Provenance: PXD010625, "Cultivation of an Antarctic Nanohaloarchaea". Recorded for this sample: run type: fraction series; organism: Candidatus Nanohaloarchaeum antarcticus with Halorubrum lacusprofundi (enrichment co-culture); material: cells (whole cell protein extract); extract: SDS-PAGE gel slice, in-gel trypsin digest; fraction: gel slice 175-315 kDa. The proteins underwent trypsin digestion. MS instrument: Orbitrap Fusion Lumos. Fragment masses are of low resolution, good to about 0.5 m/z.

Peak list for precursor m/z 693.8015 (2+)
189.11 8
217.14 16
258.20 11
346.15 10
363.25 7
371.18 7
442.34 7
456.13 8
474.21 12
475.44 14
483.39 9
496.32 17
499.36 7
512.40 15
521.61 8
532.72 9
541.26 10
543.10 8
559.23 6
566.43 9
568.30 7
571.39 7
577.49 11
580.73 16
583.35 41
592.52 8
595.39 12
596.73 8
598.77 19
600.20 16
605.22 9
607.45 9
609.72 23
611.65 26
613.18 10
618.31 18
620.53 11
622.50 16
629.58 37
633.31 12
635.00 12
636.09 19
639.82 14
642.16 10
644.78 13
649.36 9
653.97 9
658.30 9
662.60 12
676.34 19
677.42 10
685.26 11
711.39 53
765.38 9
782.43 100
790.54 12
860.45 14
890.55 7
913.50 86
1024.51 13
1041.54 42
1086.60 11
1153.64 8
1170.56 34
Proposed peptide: SEEQMAQSGTYR (99%)
Modifications: none
Calculated monoisotopic mass: 1385.5881 Da
Share of listed intensity explained: 48%
Bond coverage: 7 of 11
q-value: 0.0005
Measured neutral mass: 1385.588 Da
Residues the ladder does not order: S1-E2, G9-R12
What each peak is:
  782.43 y7
  913.50 y8
  711.39 y6
  1041.54 y9
  583.35 y5
  1170.56 y10
  676.34 b6
  496.32 y4
  217.14 b2
  1024.51 y9-17
  474.21 b4
  346.15 b3
  677.42 b6+i
  658.30 b6-18
  605.22 b5
  765.38 y7-17
  456.13 b4-18
  189.11 a2
  521.61 y9^2